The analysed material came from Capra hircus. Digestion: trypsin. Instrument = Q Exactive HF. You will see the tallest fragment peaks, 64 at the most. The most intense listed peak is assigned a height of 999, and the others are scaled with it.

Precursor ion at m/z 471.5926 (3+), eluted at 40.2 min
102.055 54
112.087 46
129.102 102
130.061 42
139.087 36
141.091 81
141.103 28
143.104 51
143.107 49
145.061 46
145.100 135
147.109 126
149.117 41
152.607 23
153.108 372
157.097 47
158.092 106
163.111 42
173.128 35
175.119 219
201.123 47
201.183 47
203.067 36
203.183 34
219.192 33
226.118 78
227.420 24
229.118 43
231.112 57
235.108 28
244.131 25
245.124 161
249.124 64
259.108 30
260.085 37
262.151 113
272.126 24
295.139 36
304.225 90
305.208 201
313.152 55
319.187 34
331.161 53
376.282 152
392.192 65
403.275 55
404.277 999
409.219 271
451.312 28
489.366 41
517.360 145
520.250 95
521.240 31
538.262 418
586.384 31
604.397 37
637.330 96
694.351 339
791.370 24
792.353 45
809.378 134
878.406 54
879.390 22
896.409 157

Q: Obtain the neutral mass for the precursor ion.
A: Using (m/z − 1.00728) × 3, the mass is 1411.756 Da.

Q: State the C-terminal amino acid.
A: Arginine, i.e. R.

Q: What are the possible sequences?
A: (+304.21)-VLSN(+0.98)GVEFSR
Match probability: 99%
Competing matches: -

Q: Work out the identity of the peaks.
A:
102.055: E immonium
112.087: R-NH3 immonium
129.102: internal GV-CO
157.097: internal GV
158.092: y1-NH3
173.128: internal LS-CO
175.119: y1
201.123: internal LS
203.067: internal SN(+0.98)
229.118: internal VE
235.108: internal FS
245.124: y2-NH3
260.085: internal SN(+0.98)G
262.151: y2
272.126: internal N(+0.98)GV
376.282: a1
392.192: y3-NH3
404.277: b1
409.219: y3
489.366: a2
517.360: b2
520.250: y4-H2O
521.240: y4-NH3
538.262: y4
586.384: b3-H2O
604.397: b3
637.330: y5
694.351: y6
791.370: y7-H2O
792.353: y7-NH3
809.378: y7
878.406: y8-H2O
879.390: y8-NH3
896.409: y8

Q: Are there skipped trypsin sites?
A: The peptide contains none.

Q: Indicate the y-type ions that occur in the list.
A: y1, y2, y3, y4, y5, y6, y7 and y8.

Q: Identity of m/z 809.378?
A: The annotation at m/z 809.378 is y7, which stands for the last 7 residues (NGVEFSR), charge 1+.

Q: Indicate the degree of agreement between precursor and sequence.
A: Calc. m/z 471.5944, error -3.8 ppm.